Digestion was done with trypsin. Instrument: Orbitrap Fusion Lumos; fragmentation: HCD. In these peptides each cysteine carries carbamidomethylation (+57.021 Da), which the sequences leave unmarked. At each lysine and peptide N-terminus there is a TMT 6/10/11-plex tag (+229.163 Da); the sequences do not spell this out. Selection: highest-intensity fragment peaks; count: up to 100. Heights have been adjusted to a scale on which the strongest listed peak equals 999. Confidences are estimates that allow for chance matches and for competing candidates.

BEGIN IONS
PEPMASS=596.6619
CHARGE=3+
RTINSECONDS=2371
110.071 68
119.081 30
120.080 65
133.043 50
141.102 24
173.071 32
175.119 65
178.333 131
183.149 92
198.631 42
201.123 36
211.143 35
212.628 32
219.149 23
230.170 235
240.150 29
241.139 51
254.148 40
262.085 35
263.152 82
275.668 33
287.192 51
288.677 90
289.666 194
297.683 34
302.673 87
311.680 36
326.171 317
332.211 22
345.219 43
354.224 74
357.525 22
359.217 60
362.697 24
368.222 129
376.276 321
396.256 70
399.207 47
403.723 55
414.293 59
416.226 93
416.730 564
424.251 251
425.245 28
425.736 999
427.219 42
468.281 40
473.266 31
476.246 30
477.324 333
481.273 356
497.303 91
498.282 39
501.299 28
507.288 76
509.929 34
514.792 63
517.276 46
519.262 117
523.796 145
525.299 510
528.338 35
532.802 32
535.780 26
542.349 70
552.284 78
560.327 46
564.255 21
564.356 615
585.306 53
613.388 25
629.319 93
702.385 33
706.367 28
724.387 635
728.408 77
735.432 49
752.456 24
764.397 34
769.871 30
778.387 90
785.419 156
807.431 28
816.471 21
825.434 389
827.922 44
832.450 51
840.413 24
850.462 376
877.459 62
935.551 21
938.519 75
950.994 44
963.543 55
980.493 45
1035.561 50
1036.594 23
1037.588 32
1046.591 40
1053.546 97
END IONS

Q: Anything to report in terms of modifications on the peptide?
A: Modifications to report: none.

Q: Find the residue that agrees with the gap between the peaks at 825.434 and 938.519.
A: The two peaks differ by 113.085; this matches leucine or isoleucine (L/I), residue mass 113.084.

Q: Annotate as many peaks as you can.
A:
110.071  immonium H
133.043  immonium C(cam)
183.149  int(PL-CO)
211.143  int(PL)
212.628  b2^2
230.170  intact tag
254.148  b3-H2O^2
262.085  int(TC)
263.152  b3^2
287.192  b1
302.673  b4-H2O^2
311.680  b4^2
326.171  int(PLD)
359.217  b5-H2O^2
362.697  y4^2
368.222  b5^2
376.276  y1
396.256  a2
416.730  b6-H2O^2
424.251  b2
425.736  b6^2
427.219  int(TPLD)
477.324  y2
497.303  a3
507.288  b3-H2O
523.796  b8-H2O^2
525.299  b3
532.802  b8^2
564.356  y3
724.387  y4
735.432  b5
807.431  y5-H2O
825.434  y5
832.450  b6-H2O
850.462  b6
935.551  a7
938.519  y6
963.543  b7
1046.591  b8-H2O
1053.546  y7

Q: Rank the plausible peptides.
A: GHTPLDLTCSTK (99%)